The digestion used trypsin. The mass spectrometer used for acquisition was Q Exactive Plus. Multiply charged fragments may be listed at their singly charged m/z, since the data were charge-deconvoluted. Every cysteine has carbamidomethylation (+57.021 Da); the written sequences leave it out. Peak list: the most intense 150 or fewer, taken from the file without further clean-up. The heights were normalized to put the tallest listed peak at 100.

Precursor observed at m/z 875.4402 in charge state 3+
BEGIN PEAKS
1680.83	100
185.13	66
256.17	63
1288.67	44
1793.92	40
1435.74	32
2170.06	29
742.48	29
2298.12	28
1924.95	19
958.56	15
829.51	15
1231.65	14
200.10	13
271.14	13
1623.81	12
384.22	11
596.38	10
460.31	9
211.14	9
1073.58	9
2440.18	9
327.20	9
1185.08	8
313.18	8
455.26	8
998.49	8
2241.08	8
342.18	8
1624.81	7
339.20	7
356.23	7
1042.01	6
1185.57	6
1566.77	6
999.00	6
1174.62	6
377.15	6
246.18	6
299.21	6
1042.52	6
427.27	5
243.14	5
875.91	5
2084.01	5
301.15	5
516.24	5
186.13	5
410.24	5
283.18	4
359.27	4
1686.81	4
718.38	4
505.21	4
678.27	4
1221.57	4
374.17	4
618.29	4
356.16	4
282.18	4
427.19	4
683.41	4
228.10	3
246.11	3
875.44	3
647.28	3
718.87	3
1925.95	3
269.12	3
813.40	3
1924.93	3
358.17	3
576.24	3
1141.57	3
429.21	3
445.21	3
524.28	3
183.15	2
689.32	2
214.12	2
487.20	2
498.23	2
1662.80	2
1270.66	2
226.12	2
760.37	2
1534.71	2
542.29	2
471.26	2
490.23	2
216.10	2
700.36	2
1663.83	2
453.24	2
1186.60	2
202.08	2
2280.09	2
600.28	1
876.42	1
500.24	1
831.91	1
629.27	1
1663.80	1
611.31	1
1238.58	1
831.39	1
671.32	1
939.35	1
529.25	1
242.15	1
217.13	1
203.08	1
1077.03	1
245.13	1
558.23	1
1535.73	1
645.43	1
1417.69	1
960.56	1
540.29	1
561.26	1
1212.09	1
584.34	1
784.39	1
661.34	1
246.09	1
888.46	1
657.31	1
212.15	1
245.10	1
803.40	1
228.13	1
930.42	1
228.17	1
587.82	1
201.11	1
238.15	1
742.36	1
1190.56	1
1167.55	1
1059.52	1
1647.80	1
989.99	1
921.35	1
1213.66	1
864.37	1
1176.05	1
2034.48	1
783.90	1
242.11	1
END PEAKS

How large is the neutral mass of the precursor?
2623.299 Da. Working: subtract the proton mass 1.00728 from the m/z, then multiply by 3.

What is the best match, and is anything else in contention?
{"ALAAGASSAMIGGMFGGTDESPGKTLVK": 0.99}

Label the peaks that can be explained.
mz,ion
185.13,b2
186.13,b2 iso1
200.10,internal AAG
201.11,internal AAG iso1
203.08,internal AM
216.10,internal GAS
217.13,internal MI-CO
228.13,internal IGG
228.17,a3
238.15,b3-H2O
242.11,internal SPG
245.13,internal MI
246.18,y2
256.17,b3
271.14,internal AAGA
283.18,internal PGK
299.21,a4
313.18,internal LAAG
327.20,b4
356.23,a5
359.27,y3
377.15,internal SSAM
384.22,b5
427.27,a6
455.26,b6
460.31,y4
524.28,b7-H2O
542.29,b7
587.82,y11 2+
596.38,internal PGKTLV
611.31,b8-H2O
645.43,y6
700.36,b9
718.38,y14 2+
742.48,y7
783.90,y15 2+
803.40,y16-H2O 2+
813.40,b10-H2O
829.51,y8
831.39,b10
831.91,y17-H2O 2+
875.44,parent 3+
888.46,y18-H2O 2+
958.56,y9
989.99,y20-NH3 2+
998.49,y20 2+
1042.01,y21 2+
1073.58,y10
1077.03,y22-NH3 2+
1174.62,y11
1185.08,y25 2+
1212.09,y26-NH3 2+
1231.65,y12
1270.66,y13-H2O
1288.67,y13
1435.74,y14
1566.77,y15
1623.81,y16
1624.81,y16 iso1
1662.80,y17-H2O
1663.80,y17-H2O iso1
1680.83,y17
1793.92,y18
1924.95,y19
1925.95,y19 iso1
2170.06,y22
2241.08,y23
2280.09,y24-H2O
2298.12,y24
2440.18,y26

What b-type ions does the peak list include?
b2, b3, b4, b5, b6, b7, b9 and b10.